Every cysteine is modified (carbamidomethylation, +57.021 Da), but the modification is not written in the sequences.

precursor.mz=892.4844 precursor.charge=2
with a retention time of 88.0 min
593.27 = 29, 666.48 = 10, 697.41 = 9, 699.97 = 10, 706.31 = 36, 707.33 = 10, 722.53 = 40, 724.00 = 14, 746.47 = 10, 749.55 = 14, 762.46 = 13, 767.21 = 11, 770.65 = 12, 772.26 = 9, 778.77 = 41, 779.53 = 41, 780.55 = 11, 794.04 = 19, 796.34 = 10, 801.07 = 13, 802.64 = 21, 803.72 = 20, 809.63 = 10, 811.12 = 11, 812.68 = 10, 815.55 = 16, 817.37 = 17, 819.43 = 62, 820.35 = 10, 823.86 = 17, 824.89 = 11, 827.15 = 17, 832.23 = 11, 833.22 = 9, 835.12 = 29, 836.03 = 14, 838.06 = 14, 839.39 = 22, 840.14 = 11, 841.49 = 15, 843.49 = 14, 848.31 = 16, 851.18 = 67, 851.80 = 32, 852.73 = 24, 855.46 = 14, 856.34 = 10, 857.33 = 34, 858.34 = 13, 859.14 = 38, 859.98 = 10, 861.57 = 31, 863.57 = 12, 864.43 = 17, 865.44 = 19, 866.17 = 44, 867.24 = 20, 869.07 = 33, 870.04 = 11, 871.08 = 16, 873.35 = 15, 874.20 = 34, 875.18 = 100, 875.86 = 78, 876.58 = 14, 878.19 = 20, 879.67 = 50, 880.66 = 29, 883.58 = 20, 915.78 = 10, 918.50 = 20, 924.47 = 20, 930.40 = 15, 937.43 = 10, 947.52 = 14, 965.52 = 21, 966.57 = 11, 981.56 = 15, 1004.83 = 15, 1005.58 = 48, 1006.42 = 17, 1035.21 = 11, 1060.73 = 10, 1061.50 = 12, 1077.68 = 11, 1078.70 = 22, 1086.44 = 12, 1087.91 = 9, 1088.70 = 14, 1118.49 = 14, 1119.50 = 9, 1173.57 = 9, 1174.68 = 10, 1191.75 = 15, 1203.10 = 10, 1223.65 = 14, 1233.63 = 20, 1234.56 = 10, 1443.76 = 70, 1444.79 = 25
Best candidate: LNLPIDLSVILNDCGK (confident, 99%)
Precursor mass error: -0.4 ppm
Matched intensity: 27%
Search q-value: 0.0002
Stretches of unproven order: L1-L3, P4-I5, N12-K16
Identified fragments: y5 at 593.27, b6 at 666.48, y6 at 706.31, y6 M+1 at 707.33, y13^2 at 722.53, b7-17 at 762.46, b7 at 779.53, b7 M+1 at 780.55, y7 at 819.43, y7 M+1 at 820.35, p-18^2 at 883.58, y8 at 918.50, b9 at 965.52, b9 M+1 at 966.57, y9 at 1005.58, y9 M+1 at 1006.42, b10 at 1078.70, b11 at 1191.75, y11 at 1233.63, y11 M+1 at 1234.56, y13 at 1443.76, y13 M+1 at 1444.79

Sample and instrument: Proteins were digested with trypsin. Fragmentation technique: CID. Expect fragment mass errors of up to 0.5 m/z.